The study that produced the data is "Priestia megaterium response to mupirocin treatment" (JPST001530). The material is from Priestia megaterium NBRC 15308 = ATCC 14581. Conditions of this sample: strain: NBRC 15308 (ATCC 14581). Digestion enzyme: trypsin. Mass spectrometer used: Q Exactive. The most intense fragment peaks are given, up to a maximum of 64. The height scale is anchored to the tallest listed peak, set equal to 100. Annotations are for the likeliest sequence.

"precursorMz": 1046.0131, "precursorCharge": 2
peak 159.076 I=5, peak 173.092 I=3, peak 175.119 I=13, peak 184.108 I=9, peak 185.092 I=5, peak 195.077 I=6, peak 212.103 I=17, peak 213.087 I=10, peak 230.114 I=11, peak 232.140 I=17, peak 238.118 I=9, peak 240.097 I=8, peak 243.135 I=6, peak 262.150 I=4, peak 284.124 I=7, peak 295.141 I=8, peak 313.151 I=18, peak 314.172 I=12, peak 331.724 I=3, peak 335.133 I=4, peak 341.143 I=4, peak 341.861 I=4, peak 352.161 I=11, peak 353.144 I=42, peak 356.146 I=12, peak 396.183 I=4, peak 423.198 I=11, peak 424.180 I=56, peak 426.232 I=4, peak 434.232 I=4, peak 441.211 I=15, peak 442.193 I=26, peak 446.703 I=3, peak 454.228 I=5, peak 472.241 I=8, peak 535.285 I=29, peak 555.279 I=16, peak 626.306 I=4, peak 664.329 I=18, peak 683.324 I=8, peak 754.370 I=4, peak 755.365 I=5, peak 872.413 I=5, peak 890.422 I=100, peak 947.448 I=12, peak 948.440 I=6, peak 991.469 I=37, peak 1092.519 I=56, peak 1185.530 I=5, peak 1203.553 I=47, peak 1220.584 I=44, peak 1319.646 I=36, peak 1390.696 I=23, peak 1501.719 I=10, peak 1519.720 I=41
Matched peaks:
ion	m/z
y1 +R	175.119
y2 +S	262.150
y4 +AT	434.232
y5 +T	535.285
y6 +E	664.329
y8 +PE	890.422
y9 +T	991.469
y10 +T	1092.519
y11 +Q	1220.584
y12 +V	1319.646
y13 +A	1390.696
y14 +E	1519.720
b2 +QT	230.114
y8-H2O	872.413
y11-NH3	1203.553
y14-H2O	1501.719
b2-H2O	212.103
b2-NH3	213.087
b3-NH3	284.124
b5-H2O	441.211
b5-NH3	442.193
b6-NH3	555.279
b8-H2O	754.370
b8-NH3	755.365
int. AS	159.076
int. TA	173.092
int. IE	243.135
int. AIE	314.172
int. PEE	356.146
Candidates:
- QTASAIEAVQTTPEETATSR (0.99)
Molecular formula: C85H143N25O36 | Error: -0.5 ppm | Intensity explained: 69% | Precursor neutral mass: 2090.012 Da | Residues whose order the peaks leave open: Q1-T2, A3-I6, P13-E14, A17-T18